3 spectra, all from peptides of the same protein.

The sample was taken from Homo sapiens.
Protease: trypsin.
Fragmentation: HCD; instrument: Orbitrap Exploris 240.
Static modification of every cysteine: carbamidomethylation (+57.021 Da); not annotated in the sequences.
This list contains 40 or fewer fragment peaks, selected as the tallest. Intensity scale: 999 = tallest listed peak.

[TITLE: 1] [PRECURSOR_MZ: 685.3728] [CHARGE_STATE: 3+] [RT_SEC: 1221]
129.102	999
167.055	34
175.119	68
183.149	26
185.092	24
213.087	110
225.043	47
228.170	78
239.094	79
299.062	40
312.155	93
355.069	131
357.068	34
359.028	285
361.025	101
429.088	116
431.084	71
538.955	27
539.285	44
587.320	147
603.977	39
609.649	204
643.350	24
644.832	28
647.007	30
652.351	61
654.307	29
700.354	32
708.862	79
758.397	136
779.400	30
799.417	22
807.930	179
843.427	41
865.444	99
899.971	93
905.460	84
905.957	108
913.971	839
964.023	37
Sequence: VKPDVVQDKETERNLQR
P(correct): 99%
Labelled peaks: 175.119 y(1) | 587.320 y(9) 2+ | 644.832 y(10) 2+ | 708.862 y(11) 2+ | 758.397 y(12) 2+ | 807.930 y(13) 2+ | 865.444 y(14) 2+ | 913.971 y(15) 2+ | 609.649 y(15) 3+ | 652.351 y(16) 3+ | 228.170 b(2) | 700.354 y(11)-NH3 2+ | 799.417 y(13)-NH3 2+ | 905.460 y(15)-NH3 2+ | 312.155 PDV internal | 539.285 PDVVQ internal | 654.307 PDVVQD internal | 905.957 y(15)-NH3 2+ isotope

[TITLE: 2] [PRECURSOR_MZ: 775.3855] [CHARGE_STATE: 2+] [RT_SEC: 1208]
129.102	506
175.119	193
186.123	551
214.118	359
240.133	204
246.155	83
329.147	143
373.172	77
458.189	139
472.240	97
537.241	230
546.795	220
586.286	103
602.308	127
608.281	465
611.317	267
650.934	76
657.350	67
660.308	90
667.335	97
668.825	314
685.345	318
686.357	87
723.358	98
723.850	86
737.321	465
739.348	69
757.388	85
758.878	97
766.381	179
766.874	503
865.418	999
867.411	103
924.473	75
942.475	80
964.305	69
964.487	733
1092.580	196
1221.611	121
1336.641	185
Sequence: NVDEKVKEAGSSMR
P(correct): 99%
Labelled peaks: 175.119 y(1) | 537.241 y(5) | 608.281 y(6) | 737.321 y(7) | 865.418 y(8) | 964.487 y(9) | 1092.580 y(10) | 546.795 y(10) 2+ | 1221.611 y(11) | 611.317 y(11) 2+ | 1336.641 y(12) | 668.825 y(12) 2+ | 214.118 b(2) | 329.147 b(3) | 458.189 b(4) | 586.286 b(5) | 685.345 b(6) | 942.475 b(8) | 602.308 y(11)-H2O 2+ | 660.308 y(12)-NH3 2+ | 667.335 b(6)-H2O | 924.473 b(8)-H2O | 186.123 a(2) | 766.381 prec-H2O 2+ | 766.874 prec-NH3 2+ | 373.172 DEK internal | 472.240 VDEK internal

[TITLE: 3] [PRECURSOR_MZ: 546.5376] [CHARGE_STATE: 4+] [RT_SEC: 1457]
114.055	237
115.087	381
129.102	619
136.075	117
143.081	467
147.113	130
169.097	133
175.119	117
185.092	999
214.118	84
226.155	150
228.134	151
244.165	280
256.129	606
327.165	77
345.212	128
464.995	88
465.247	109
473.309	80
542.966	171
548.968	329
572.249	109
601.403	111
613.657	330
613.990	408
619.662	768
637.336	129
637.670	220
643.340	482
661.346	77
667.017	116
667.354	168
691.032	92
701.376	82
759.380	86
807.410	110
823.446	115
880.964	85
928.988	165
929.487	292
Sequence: [Acetyl]-AAAAPDSRVSEEENLKKTPK
P(correct): 99%
Labelled peaks: 147.113 y(1) | 244.165 y(2) | 345.212 y(3) | 473.309 y(4) | 601.403 y(5) | 701.376 y(12) 2+ | 548.968 y(14) 3+ | 928.988 y(16) 2+ | 619.662 y(16) 3+ | 643.340 y(17) 3+ | 667.017 y(18) 3+ | 114.055 b(1) | 185.092 b(2) | 256.129 b(3) | 327.165 b(4) | 129.102 y(1)-H2O | 226.155 y(2)-H2O | 228.134 a(3) | 115.087 AA-CO internal | 143.081 AA internal | 169.097 AP internal | 214.118 AAA internal | 667.354 y(18) 3+ isotope | 929.487 y(16) 2+ isotope

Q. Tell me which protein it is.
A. RRP15-like protein (RRP15, Q9Y3B9).

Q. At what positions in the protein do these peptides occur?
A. AAAAPDSRVSEEENLKKTPK (2-21), VKPDVVQDKETERNLQR (148-164), NVDEKVKEAGSSMR (183-196).

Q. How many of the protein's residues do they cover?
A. 51 of 282 residues (18%).